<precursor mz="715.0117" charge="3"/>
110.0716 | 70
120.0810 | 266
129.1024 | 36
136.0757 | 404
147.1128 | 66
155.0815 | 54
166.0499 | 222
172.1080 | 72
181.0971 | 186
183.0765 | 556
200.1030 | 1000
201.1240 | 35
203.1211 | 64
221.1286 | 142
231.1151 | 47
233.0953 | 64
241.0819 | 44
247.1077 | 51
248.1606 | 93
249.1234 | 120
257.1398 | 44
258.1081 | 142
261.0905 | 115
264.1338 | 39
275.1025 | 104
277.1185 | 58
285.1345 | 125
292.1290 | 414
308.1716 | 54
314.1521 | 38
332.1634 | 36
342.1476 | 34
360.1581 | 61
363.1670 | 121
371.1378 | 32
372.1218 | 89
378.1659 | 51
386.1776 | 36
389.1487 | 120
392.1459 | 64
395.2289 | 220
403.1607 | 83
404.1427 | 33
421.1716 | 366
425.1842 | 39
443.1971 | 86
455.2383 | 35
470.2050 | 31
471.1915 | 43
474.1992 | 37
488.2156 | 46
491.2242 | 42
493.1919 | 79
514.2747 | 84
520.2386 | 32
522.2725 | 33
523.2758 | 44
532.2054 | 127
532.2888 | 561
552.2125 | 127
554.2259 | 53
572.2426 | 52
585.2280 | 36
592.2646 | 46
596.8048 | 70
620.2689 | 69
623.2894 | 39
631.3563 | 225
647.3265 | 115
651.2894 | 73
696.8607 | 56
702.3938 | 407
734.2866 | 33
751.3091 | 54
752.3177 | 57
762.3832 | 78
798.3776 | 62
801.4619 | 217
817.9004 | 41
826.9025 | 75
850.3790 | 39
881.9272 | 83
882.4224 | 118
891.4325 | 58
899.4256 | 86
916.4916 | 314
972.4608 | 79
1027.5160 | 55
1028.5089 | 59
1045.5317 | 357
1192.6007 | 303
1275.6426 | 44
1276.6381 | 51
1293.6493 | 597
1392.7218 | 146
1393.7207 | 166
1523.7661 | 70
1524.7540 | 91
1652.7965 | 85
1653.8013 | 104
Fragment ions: 110.0716 is imm(H), 120.0810 is imm(F), 129.1024 is y1-H2O, 136.0757 is imm(Y), 147.1128 is y1, 172.1080 is a2, 183.0765 is b2-NH3, 200.1030 is b2, 201.1240 is internal-VT, 203.1211 is internal-MV-CO, 221.1286 is internal-TF-CO, 231.1151 is internal-MV, 233.0953 is internal-EM-CO, 248.1606 is y2, 249.1234 is internal-TF, 257.1398 is internal-HF-CO, 258.1081 is internal-QE, 261.0905 is internal-EM, 264.1338 is internal-QY-CO, 277.1185 is internal-FE, 285.1345 is internal-HF, 292.1290 is internal-QY, 308.1716 is internal-AVH, 314.1521 is internal-MVT-H2O, 332.1634 is internal-MVT, 342.1476 is internal-EMV-H2O, 360.1581 is internal-EMV, 363.1670 is b3, 371.1378 is internal-QEM-H2O, 378.1659 is internal-TFE, 389.1487 is internal-QEM, 392.1459 is internal-FED, 395.2289 is y3, 403.1607 is internal-YQE-H2O, 421.1716 is internal-YQE, 455.2383 is internal-AVHF, 474.1992 is b4-NH3, 488.2156 is internal-QEMV, 491.2242 is b4, 493.1919 is internal-TFED, 514.2747 is y4-H2O, 532.2888 is y4, 552.2125 is internal-YQEM, 596.8048 is y10++, 620.2689 is b5, 631.3563 is y5, 647.3265 is y11++, 696.8607 is y12++, 702.3938 is y6, 734.2866 is b6-NH3, 751.3091 is b6, 762.3832 is y13++, 801.4619 is y7, 817.9004 is y14-H2O++, 826.9025 is y14++, 850.3790 is b7, 881.9272 is y15-H2O++, 882.4224 is y15-NH3++, 916.4916 is y8, 972.4608 is y16++, 1027.5160 is y9-H2O, 1028.5089 is y9-NH3, 1045.5317 is y9, 1192.6007 is y10, 1275.6426 is y11-H2O, 1276.6381 is y11-H2O isotope, 1293.6493 is y11, 1392.7218 is y12, 1393.7207 is y12 isotope, 1523.7661 is y13, 1652.7965 is y14, 1653.8013 is y14 isotope
Sequence: AQYQEMVTFEDVAVHFTK
Match confidence: very high
PTMs: none
Error: +1.9 ppm
Bonds covered: 16 of 17
Source protein: Zinc finger protein 19 (ZNF19, P17023)
Position in protein: 8-25
Taxon: Homo sapiens
Neutral mass: 2142.013 Da

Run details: This one is from Homo sapiens. The protease here was trypsin. Note that fragmentation was by HCD.